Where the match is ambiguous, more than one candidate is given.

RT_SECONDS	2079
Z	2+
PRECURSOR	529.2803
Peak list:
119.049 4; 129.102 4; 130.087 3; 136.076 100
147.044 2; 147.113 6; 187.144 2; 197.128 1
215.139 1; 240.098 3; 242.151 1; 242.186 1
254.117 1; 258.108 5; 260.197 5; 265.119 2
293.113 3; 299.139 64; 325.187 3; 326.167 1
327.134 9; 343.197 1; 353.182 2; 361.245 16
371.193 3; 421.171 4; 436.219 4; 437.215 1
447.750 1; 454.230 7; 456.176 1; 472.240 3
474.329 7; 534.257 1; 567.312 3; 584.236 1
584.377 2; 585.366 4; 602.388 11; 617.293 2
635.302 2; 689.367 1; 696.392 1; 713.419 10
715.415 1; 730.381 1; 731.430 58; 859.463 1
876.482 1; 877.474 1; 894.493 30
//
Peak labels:
y1: 147.113
y2: 260.197
y3: 361.245
y4: 474.329
y5: 602.388
y6: 731.430
y7: 894.493
y7++: 447.750
b2: 327.134
b3: 456.176
b4: 584.236
y1-H2O: 129.102
y1-NH3: 130.087
y2-H2O: 242.186
y5-H2O: 584.377
y5-NH3: 585.366
y6-H2O: 713.419
y7-H2O: 876.482
y7-NH3: 877.474
a2: 299.139
internal IT-CO: 187.144
internal IT-H2O: 197.128
internal IT: 215.139
internal EQ-H2O: 240.098
internal QI: 242.151
internal EQ: 258.108
internal YE-CO: 265.119
internal YE: 293.113
internal QIT-H2O: 325.187
internal QIT: 343.197
internal EQI-H2O: 353.182
internal EQI: 371.193
internal YEQ: 421.171
internal EQIT: 472.240
internal YEQI: 534.257
immonium Y: 136.076
Hits:
* YYEQITLK: 99%
PTMs: none; Error: -2.9 ppm; Cleavages seen: 7 of 7; From protein: CMP-N-acetylneuraminate-beta-galactosamide-alpha-2,3-sialyltransferase 4 (ST3GAL4, Q11206); Organism: Homo sapiens; Measured neutral mass: 1056.546 Da

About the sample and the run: This sample is of Homo sapiens origin. Fragmentation was carried out by HCD.